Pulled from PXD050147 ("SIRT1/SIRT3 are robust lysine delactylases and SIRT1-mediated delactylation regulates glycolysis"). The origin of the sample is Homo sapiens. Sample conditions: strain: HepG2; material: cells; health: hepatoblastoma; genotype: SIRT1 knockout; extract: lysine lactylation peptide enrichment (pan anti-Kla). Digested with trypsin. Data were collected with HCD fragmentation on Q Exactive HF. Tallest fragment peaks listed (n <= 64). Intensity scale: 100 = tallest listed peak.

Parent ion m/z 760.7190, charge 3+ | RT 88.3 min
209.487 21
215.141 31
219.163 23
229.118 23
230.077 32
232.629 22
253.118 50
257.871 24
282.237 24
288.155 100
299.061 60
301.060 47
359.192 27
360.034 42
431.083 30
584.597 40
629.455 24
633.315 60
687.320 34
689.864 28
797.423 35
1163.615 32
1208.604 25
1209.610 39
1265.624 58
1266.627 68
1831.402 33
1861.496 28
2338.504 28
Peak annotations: 1208.604 (y10), 1265.624 (y11), 633.315 (y11++), 689.864 (y12++), 288.155 (b2), 359.192 (b3), 1266.627 (y11 13C)
Proposed peptide: SK[+72.0211]ADNVGSALGPDWHEGLNLK, 40%